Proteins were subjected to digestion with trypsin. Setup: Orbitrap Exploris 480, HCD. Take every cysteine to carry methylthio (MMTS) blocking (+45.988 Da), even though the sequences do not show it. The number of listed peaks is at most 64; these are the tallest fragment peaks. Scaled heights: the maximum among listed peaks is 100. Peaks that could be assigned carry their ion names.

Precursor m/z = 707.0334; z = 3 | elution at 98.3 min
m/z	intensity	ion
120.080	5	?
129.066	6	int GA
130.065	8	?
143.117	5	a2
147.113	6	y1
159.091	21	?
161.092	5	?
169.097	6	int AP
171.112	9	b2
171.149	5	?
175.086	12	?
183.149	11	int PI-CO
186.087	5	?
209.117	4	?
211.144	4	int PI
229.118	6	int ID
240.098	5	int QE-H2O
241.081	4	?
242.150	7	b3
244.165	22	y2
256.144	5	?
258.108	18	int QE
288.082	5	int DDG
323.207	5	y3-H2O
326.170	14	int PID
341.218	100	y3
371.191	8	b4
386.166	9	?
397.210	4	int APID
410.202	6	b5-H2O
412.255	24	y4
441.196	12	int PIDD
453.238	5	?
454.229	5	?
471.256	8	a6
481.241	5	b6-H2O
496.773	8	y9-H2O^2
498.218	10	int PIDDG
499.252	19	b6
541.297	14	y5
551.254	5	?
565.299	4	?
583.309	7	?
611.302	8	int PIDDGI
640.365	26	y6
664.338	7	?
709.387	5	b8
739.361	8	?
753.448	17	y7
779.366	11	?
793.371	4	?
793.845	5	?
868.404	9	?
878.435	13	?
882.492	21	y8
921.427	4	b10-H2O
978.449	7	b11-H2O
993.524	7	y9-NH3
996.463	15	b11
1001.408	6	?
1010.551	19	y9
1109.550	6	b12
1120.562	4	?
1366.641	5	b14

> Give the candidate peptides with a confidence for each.
LGAEGAPIDDGIQEIVEAPPK (prob. 99%)

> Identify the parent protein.
Uncharacterized protein (AXG93_4284s1020, A0A176VT72), residues 106 to 126.

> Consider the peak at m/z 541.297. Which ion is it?
m/z 541.297 is labelled y5, which refers to the last 5 residues (EAPPK), charge 1+.

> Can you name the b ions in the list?
b2, b3, b4, b6, b8, b11, b12 and b14.